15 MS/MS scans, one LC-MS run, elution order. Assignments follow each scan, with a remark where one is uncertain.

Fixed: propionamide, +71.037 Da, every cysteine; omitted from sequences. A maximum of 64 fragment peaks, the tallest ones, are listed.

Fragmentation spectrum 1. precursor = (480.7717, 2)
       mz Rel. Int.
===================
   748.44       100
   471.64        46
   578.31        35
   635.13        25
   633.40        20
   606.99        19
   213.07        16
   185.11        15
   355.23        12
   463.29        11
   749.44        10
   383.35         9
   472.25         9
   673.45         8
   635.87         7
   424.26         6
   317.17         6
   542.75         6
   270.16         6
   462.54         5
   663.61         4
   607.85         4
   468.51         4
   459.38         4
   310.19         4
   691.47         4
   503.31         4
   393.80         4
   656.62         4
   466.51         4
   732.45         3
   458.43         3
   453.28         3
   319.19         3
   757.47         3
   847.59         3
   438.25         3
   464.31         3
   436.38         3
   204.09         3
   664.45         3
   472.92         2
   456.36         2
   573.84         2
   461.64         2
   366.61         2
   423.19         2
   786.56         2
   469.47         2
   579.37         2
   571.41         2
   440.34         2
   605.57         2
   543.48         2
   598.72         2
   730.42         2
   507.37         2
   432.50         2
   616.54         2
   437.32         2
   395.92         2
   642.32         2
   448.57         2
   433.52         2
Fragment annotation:
y2 +GK	204.09
y3 +N[Deamidated]	319.19
y6 +TGT	578.31
y7 +I	691.47
y8 +G	748.44
y9++ +V	424.26
b2 +LV	213.07
b3 +G	270.16
b4 +I	383.35
b8	757.47
y7-H2O	673.45
y8-H2O	730.42
a2	185.11
a4	355.23
a5	456.36
prec-H2O++	471.64
y6 isotope	579.37
y8 isotope	749.44
First choice: LVGITGTN[Deamidated]GK
ID confidence: 99%
Modifications: deamidation on N8; Mass error: +0.1 ppm; Precursor neutral mass: 959.529 Da

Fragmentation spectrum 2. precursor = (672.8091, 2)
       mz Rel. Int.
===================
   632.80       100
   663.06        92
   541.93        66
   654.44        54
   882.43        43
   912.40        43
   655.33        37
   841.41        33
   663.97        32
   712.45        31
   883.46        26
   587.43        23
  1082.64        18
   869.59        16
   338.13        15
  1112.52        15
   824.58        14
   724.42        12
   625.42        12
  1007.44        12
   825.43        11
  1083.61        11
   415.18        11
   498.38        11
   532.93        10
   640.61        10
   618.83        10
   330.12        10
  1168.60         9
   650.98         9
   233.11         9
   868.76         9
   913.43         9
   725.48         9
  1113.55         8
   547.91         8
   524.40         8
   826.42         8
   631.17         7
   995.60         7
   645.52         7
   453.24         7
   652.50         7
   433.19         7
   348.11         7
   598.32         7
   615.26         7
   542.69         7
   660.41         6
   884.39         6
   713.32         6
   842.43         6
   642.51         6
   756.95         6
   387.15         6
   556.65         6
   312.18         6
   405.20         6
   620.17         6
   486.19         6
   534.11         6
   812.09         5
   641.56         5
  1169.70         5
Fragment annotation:
y2 +YR	338.13
y3 +D	453.24
y4 +A	524.40
y5 +T	625.42
y6 +S	712.45
y7 +E	841.41
y8 +A	912.40
y10 +SI	1112.52
b2 +MT	233.11
b4 +SI	433.19
b10	1007.44
b4-H2O	415.18
b5-H2O	486.19
b6-H2O	615.26
a4	405.20
y6 isotope	713.32
y7 isotope	842.43
y8 isotope	913.43
y10 isotope	1113.55
First choice: MTSIAESTADYR
ID confidence: 99%
Modifications: none; Mass error: +0.7 ppm; Precursor neutral mass: 1343.604 Da; Cleavage: one end was not made by the enzyme

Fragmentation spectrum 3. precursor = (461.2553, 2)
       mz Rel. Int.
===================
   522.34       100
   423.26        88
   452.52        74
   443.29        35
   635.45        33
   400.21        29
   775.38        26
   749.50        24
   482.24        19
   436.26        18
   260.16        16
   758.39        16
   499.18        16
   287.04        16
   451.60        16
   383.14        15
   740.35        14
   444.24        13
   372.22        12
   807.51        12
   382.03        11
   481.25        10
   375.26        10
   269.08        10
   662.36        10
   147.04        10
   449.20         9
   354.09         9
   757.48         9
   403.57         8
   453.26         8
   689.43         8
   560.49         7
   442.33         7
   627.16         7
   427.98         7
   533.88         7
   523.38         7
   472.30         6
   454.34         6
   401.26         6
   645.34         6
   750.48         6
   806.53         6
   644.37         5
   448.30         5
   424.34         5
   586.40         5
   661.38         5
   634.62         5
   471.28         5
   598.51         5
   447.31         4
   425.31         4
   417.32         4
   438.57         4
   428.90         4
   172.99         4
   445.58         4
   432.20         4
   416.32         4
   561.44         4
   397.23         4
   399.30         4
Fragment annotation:
y1 +K	147.04
y2 +L	260.16
y3 +Y	423.26
y4 +V	522.34
y5 +L	635.45
y6 +N	749.50
y6++	375.26
y7 +G	806.53
b2 +N[Deamidated]G	172.99
b3 +N	287.04
b4 +L	400.21
b5 +V	499.18
b6 +Y	662.36
b7 +L	775.38
b3-H2O	269.08
b4-NH3	383.14
b5-H2O	481.25
b5-NH3	482.24
b6-H2O	644.37
b6-NH3	645.34
b7-H2O	757.48
b7-NH3	758.39
a4	372.22
a5	471.28
prec-H2O++	452.52
b4 isotope	401.26
y3 isotope	424.34
y4 isotope	523.38
y6 isotope	750.48
First choice: N[Deamidated]GNLVYLK
ID confidence: 95%
Modifications: deamidation on N1; Mass error: -0.7 ppm; Precursor neutral mass: 920.496 Da

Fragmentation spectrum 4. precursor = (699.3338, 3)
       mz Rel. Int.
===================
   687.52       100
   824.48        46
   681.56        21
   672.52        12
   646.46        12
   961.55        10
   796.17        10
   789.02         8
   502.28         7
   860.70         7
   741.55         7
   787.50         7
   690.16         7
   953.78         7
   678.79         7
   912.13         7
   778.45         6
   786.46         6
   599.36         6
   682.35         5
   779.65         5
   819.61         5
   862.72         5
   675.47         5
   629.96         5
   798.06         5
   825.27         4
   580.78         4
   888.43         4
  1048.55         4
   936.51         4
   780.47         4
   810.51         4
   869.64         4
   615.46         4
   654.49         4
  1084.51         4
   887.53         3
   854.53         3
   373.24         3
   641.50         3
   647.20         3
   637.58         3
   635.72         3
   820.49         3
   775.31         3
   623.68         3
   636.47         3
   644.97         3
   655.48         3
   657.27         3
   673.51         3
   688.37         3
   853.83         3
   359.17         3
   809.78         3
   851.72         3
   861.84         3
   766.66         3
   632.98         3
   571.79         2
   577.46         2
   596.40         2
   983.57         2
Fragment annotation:
y3 +VVR	373.24
y4 +E	502.28
y5 +L	615.46
y6 +G	672.52
y7 +N[Deamidated]	787.50
b4	359.17
b7 +TSQ	675.47
b9 +NF	936.51
b19++	961.55
b13-H2O++	646.46
y6 isotope	673.51
First choice: ATGETSQNFNGTTN[Deamidated]GLEVVR
ID confidence: 50%
Other possibilities: ATGETSQNFN[Deamidated]GTTNGLEVVR (45%)
These differ only in where the modification sits.
Precursor neutral mass: 2094.980 Da

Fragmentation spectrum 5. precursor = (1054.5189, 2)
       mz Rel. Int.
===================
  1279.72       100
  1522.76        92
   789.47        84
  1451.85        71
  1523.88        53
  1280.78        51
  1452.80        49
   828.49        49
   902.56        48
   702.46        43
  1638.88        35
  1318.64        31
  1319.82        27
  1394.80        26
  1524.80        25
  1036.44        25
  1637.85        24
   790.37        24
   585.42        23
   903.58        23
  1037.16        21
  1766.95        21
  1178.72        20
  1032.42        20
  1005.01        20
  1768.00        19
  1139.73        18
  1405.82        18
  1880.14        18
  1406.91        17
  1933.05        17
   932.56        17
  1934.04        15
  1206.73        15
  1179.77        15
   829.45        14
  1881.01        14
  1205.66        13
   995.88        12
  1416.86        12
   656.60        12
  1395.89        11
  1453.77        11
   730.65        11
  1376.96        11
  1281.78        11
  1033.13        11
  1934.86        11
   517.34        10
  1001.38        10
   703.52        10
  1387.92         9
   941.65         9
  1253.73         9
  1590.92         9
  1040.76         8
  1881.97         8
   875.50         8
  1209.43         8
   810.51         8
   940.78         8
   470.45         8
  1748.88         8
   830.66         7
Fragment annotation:
y4	517.34
y6 +GQ	702.46
y7 +S	789.47
y8 +L	902.56
y10 +EF	1178.72
y11 +T	1279.72
y12 +D	1394.80
y13 +G	1451.85
y14 +A	1522.76
y15 +D	1637.85
y16 +E	1766.95
y17++ +I	940.78
b4	470.45
b5 +D	585.42
b6 +A	656.60
b8 +GD	828.49
b11 +TEF	1205.66
b12 +L	1318.64
b13 +S	1405.82
b15 +GQ	1590.92
b18 +QVD	1933.05
y16-H2O	1748.88
b8-H2O	810.51
y6 isotope	703.52
y7 isotope	790.37
b8 isotope	829.45
y8 isotope	903.58
y10 isotope	1179.77
y11 isotope	1280.78
b12 isotope	1319.82
y12 isotope	1395.89
b13 isotope	1406.91
y13 isotope	1452.80
y14 isotope	1523.88
y16 isotope	1768.00
b18 isotope	1934.04
First choice: VKIEDAGDTEFLSGQQVDR as its M+1 isotope
ID confidence: 99%
Modifications: none; Precursor neutral mass: 2107.023 Da (M+1 peak)

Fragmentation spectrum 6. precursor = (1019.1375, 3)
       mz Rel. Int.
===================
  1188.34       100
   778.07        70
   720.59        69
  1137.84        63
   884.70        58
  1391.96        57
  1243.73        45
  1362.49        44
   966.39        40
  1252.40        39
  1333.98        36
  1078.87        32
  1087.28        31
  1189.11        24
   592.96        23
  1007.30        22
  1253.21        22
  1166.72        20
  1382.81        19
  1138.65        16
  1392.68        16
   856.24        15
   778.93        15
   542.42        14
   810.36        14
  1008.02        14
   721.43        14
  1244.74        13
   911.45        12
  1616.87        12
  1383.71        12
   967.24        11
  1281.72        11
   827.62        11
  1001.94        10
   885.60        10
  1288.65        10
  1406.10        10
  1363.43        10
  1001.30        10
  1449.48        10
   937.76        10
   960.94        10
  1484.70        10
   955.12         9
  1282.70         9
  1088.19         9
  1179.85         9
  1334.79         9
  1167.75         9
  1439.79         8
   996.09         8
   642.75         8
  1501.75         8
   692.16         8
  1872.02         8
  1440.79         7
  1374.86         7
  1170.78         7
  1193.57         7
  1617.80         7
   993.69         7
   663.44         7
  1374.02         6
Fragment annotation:
y8++	542.42
y9++ +T	592.96
y10++ +V	642.75
y11++ +V	692.16
y12 +G	1439.79
y12++	720.59
y13++ +N[Deamidated]	778.07
y14++ +V	827.62
y15++ +G	856.24
y16++ +G	884.70
y17++ +Y	966.39
y19++ +QN	1087.28
y20++ +T	1137.84
y21++ +T	1188.34
y24++ +GYQ	1362.49
y25++ +S	1406.10
y25+++	937.76
y26++ +S	1449.48
b12	1288.65
b15 +GGV	1501.75
b16 +N[Deamidated]	1616.87
b19 +GVV	1872.02
b26++	1391.96
b7-H2O	663.44
y22++ or b24++	1252.40
y23++ or b25++	1333.98
y11 or b26-H2O++	1382.81
y12 isotope	1440.79
b16 isotope	1617.80
First choice: TGSSGYQTTQNYGGVN[Deamidated]GVVTPDRYYDVR
ID confidence: 90%
Modifications: deamidation on N16; Mass error: -1.6 ppm; Precursor neutral mass: 3054.391 Da

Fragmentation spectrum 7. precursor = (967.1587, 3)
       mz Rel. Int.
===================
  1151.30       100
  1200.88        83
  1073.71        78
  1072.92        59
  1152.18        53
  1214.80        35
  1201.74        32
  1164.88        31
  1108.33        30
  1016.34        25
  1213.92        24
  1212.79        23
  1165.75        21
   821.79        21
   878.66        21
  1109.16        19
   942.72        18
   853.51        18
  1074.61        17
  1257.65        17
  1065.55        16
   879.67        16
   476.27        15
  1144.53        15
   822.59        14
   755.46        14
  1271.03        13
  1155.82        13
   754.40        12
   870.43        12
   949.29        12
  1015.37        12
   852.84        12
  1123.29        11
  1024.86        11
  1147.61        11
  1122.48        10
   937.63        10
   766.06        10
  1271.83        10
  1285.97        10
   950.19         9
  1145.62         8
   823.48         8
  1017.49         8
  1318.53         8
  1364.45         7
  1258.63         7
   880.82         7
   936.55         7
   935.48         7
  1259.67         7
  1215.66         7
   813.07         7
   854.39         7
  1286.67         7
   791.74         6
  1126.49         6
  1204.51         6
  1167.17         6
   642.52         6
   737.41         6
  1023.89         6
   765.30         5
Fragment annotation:
y4	476.27
y10	1144.53
y11 +L	1257.65
y16++	935.48
y21++	1214.80
y22++ +L	1271.03
b14++	821.79
b15++ +L	878.66
b21++	1212.79
y10-H2O	1126.49
b14-H2O++	813.07
y10 isotope	1145.62
y11 isotope	1258.63
First choice: KDDLDEINSEIRDVLN[Deamidated]ILDDPNQSK
ID confidence: 15%
Other possibilities: KDDLDEINSEIRDVLNILDDPN[Deamidated]QSK (5%); IGETVSGIHEVHANAGYEIENRKYGR (5%)
Precursor neutral mass: 2898.454 Da

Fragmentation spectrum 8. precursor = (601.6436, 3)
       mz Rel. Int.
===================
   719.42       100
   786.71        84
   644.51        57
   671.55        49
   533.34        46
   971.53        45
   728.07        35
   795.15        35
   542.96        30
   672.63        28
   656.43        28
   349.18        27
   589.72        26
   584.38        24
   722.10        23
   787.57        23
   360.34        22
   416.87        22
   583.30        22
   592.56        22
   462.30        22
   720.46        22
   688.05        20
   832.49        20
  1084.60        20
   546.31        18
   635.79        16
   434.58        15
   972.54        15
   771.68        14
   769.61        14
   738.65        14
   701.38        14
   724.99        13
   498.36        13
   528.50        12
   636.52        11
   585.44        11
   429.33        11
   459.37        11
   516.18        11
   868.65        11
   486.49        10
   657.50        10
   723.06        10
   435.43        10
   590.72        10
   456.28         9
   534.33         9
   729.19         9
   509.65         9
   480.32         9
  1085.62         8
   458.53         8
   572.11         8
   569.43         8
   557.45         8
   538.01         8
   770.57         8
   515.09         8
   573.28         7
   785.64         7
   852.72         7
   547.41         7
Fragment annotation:
y3 +SDK	349.18
y4 +I	462.30
y5 +A	533.34
y6 +W	719.42
y6++	360.34
y7 +I	832.49
y7++	416.87
y12++	644.51
y13++ +S	688.05
y14++ +T	738.65
y15++ +I	795.15
b4	429.33
b8	785.64
b10 +GE	971.53
b10++	486.49
b11 +I	1084.60
b11++	542.96
b13++ +WA	671.55
b14++ +I	728.07
b15++ +S	771.68
y6-H2O	701.38
b5-H2O	498.36
y5 isotope	534.33
y6 isotope	720.46
b10 isotope	972.54
b11 isotope	1085.62
First choice: ITITSPN[Deamidated]GGEIWAISDK
ID confidence: 95%
Modifications: deamidation on N7; Mass error: -0.5 ppm; Precursor neutral mass: 1801.909 Da

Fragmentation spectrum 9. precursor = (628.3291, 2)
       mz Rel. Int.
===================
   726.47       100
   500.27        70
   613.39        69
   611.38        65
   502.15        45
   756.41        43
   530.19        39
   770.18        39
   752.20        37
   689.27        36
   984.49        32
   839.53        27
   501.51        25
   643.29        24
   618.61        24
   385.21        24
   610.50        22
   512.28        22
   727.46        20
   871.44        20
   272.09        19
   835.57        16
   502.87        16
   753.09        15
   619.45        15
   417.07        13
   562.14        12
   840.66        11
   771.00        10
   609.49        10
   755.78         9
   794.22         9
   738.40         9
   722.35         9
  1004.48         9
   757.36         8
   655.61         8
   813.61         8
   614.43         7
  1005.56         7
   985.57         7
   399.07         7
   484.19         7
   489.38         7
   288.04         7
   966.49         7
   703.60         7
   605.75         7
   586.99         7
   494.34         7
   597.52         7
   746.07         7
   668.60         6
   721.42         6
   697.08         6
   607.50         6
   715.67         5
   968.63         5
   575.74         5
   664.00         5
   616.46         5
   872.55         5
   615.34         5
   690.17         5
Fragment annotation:
y2 +PR	272.09
y3 +L	385.21
y4 +D	500.27
y5 +I	613.39
y6 +L	726.47
y7 +I	839.53
y8 +E	968.63
b3 +N[Deamidated]GD	288.04
b4 +E	417.07
b5 +I	530.19
b6 +L	643.29
b7 +I	756.41
b8 +D	871.44
b9 +L	984.49
b4-H2O	399.07
b5-H2O	512.28
b7-H2O	738.40
b9-H2O	966.49
y5 isotope	614.43
y6 isotope	727.46
b7 isotope	757.36
y7 isotope	840.66
b8 isotope	872.55
b9 isotope	985.57
First choice: N[Deamidated]GDEILIDLPR
ID confidence: 98%
Modifications: deamidation on N1; Mass error: -1.5 ppm; Precursor neutral mass: 1254.644 Da

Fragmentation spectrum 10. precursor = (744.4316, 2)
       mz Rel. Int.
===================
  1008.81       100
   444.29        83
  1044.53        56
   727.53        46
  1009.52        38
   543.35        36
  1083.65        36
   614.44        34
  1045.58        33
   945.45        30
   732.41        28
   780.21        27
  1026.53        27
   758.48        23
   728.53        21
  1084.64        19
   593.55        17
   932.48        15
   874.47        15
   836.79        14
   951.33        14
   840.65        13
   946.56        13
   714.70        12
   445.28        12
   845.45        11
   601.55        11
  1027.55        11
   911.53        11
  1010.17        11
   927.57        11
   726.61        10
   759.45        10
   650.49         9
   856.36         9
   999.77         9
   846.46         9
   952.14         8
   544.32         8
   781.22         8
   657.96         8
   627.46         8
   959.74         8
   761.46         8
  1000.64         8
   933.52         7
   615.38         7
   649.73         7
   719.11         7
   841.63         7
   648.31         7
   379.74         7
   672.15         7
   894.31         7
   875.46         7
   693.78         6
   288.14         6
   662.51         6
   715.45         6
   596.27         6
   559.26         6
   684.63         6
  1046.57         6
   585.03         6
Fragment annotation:
y4	444.29
y5 +V	543.35
y6 +A	614.44
y7 +L	727.53
y8 +I	840.65
y9 +A	911.53
y11 +GD	1083.65
y13++ +AV	627.46
b7	648.31
b8 +I	761.46
b9 +L	874.47
b10 +A	945.45
b11 +V	1044.53
b3-H2O	288.14
b6-H2O	559.26
b10-H2O	927.57
y10 or b11-H2O	1026.53
y4 isotope	445.28
y5 isotope	544.32
y6 isotope	615.38
y7 isotope	728.53
y8 isotope	841.63
b9 isotope	875.46
b10 isotope	946.56
b11 isotope	1045.58
y11 isotope	1084.64
First choice: FSAVGDAILAVPSLK
ID confidence: 90%
Modifications: none; Mass error: +6.1 ppm; Precursor neutral mass: 1486.849 Da

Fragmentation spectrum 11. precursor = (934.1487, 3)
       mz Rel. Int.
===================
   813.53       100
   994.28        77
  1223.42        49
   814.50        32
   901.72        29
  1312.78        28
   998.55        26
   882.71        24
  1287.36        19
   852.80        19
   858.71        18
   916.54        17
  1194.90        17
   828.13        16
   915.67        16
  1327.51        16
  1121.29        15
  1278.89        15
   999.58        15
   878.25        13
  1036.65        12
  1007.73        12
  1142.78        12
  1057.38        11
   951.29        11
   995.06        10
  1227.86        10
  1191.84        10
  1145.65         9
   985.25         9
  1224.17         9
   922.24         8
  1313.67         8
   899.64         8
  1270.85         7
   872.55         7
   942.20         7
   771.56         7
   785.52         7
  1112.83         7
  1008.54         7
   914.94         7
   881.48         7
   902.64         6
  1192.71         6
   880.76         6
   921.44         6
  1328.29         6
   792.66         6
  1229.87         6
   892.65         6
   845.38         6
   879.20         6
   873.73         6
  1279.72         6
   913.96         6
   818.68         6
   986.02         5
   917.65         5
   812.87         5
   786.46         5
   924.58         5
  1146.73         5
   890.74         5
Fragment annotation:
y8	813.53
y10 +GQ	998.55
y11 +F	1145.65
y17++	882.71
y18++ +H	951.29
y19++ +L	1007.73
y20++ +V	1057.38
y21++ +Q	1121.29
y22++ +F	1194.90
y23++ +G	1223.42
y24++ +Q	1287.36
y24+++	858.71
b8	899.64
b9 +H	1036.65
b15++	828.13
b16++ +F	901.72
b18++ +GQ	994.28
b21++ +PAE	1142.78
b24++ +NAA	1270.85
b25++ +I	1327.51
b18-H2O++	985.25
y8 isotope	814.50
y10 isotope	999.58
y11 isotope	1146.73
First choice: ILQGFQVLHPMGFDAFGQPAENAAIK as its M+1 isotope
ID confidence: 98%
Modifications: none; Precursor neutral mass: 2799.424 Da (M+1 peak)

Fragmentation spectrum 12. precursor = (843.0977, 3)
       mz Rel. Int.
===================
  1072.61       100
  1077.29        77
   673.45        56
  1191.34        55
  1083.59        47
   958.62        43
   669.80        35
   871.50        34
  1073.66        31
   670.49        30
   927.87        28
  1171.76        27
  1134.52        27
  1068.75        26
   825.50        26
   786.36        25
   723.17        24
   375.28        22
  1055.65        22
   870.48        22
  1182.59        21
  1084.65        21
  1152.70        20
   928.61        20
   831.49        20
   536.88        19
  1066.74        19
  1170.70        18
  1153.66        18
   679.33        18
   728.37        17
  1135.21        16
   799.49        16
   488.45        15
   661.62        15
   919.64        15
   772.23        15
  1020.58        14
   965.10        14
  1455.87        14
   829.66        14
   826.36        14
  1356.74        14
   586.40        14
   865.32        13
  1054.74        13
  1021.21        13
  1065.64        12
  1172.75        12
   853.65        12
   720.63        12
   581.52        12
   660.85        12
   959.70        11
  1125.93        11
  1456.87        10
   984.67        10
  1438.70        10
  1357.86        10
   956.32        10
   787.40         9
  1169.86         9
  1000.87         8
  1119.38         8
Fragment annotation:
y3 +DIK	375.28
y4 +I	488.45
y6 +GQ	673.45
y9 +N[Deamidated]GL	958.62
y10 +N	1072.61
y10++	536.88
y11 +V	1171.76
y13++ +SW	723.17
y15++ +NV	829.66
y16++ +A	865.32
y18++ +SL	965.10
y19++ +A	1000.87
b8	799.49
b9 +A	870.48
b11 +NV	1083.59
b12 +S	1170.70
b13 +W	1356.74
b14 +V	1455.87
b14++	728.37
b17++ +NN[Deamidated]G	871.50
b20++ +LGQ	1020.58
b21++ +I	1077.29
b23++ +DI	1191.34
y8-H2O	825.50
b11-H2O	1065.64
b13-H2O++	669.80
a11 or y10-NH3	1055.65
y8-H2O isotope	826.36
y9 isotope	959.70
y10 isotope	1073.66
b11 isotope	1084.65
y11 isotope	1172.75
b13 isotope	1357.86
b14 isotope	1456.87
First choice: EIGNNASLANVSWVNN[Deamidated]GLGQIDIK
ID confidence: 95%
Modifications: deamidation on N16; Mass error: -0.1 ppm; Precursor neutral mass: 2526.271 Da

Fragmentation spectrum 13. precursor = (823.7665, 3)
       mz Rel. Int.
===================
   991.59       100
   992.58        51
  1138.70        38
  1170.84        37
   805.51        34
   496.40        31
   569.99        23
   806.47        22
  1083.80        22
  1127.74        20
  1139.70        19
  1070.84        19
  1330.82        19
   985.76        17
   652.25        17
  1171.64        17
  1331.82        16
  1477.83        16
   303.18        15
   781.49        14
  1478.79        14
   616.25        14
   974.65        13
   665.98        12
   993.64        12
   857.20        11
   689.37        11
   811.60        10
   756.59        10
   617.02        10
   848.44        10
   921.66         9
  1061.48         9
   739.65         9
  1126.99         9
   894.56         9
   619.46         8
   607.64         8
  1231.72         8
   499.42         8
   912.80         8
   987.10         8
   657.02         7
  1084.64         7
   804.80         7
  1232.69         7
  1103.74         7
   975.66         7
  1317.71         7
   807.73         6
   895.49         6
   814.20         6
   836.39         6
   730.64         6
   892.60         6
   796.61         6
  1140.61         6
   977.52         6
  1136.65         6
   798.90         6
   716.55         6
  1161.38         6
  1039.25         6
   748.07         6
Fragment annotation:
y2 +KR	303.18
y6	781.49
y7 +I	894.56
y8 +P	991.59
y8++	496.40
y9 +F	1138.70
y9++	569.99
y10++ +V	619.46
y12++ +QE	748.07
y14++ +AF	857.20
y15++ +E	921.66
y16++ +Q	985.76
y18++ +GL	1070.84
y19++ +L	1126.99
y20++ +S	1170.84
b5	499.42
b7 +QE	756.59
b9 +AF	974.65
b11 +QE	1231.72
b11++	616.25
b12 +V	1330.82
b12++	665.98
b13 +F	1477.83
b13++	739.65
b19++	1083.80
b11-H2O++	607.64
b12-H2O++	657.02
b13-H2O++	730.64
y7 isotope	895.49
b9 isotope	975.66
y8 isotope	992.58
y9 isotope	1139.70
b11 isotope	1232.69
b12 isotope	1331.82
b13 isotope	1478.79
First choice: KSLGLQEAFQEVFPIESFDKR as its M+1 isotope
ID confidence: 99%
Modifications: none; Precursor neutral mass: 2468.278 Da (M+1 peak)

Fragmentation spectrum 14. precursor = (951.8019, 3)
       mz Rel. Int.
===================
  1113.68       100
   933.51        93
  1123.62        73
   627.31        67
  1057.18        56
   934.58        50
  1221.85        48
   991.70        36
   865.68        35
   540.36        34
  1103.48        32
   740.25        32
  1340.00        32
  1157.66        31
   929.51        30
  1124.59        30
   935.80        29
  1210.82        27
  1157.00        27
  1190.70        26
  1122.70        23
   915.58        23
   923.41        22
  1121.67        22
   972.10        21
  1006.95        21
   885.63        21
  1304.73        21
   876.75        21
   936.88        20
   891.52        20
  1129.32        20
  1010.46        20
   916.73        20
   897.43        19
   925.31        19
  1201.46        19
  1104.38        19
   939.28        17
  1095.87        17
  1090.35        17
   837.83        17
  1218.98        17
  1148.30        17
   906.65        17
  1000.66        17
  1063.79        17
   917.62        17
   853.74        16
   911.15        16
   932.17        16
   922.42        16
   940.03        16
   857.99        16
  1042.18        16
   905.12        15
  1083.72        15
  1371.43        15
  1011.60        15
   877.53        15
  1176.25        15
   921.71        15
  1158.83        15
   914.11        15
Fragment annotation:
y4	540.36
y5 +S	627.31
y6 +L	740.25
y9 +TEL	1083.72
y15++	865.68
y21++	1210.82
b9	1010.46
b10 +L	1123.62
b16++	885.63
b18++ +TE	1000.66
b19++ +L	1057.18
b20++ +L	1113.68
b21++ +S	1157.00
b24++ +FFA	1340.00
b18-H2O++	991.70
b21-H2O++	1148.30
b22-H2O++	1221.85
b9 isotope	1011.60
b10 isotope	1124.59
First choice: IGYVPESTYLPADMTMTELLSFFAR as its M+1 isotope
ID confidence: 90%
Modifications: none; Precursor neutral mass: 2852.384 Da (M+1 peak)

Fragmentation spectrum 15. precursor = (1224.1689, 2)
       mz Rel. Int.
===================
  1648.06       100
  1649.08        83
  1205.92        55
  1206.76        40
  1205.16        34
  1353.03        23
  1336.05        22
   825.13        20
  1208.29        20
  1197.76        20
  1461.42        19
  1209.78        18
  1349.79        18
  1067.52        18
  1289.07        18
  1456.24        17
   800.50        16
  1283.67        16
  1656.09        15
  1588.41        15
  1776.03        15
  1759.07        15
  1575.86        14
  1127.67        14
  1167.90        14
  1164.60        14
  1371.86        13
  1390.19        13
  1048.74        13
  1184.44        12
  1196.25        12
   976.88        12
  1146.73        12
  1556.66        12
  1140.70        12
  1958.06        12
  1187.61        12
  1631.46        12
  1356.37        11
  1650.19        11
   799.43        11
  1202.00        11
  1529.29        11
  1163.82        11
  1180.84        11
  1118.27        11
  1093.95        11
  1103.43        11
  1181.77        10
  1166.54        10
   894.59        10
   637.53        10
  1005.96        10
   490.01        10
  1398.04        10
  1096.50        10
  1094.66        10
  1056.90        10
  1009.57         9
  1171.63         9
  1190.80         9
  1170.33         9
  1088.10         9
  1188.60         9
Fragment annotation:
y10	1209.78
y14	1648.06
y15 +Q	1776.03
b7	799.43
b9 +PL	1009.57
y15-NH3	1759.07
y14 isotope	1649.08
First choice: SNDLQLQPLDLSQFVIVLFEK as its M+1 isotope
ID confidence: 25%
Precursor neutral mass: 2446.323 Da (M+1 peak)

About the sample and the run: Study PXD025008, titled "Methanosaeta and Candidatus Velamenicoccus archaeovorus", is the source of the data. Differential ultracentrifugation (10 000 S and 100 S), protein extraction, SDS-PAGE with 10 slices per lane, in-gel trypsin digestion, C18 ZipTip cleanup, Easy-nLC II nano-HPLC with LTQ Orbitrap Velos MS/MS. Conditions of this sample: run type: fraction series; organism: Methanosaeta and Candidatus Velamenicoccus archaeovorus (enrichment culture); material: cells; medium: methanogenic medium with limonene as carbon source; extract: 10 000 S pellet (10kS cells); fraction: gel slice 02. The protease used was trypsin. The instrument was LTQ Orbitrap Velos, and the fragmentation method was CID. The fragment scans are low resolution (about ±0.5 m/z).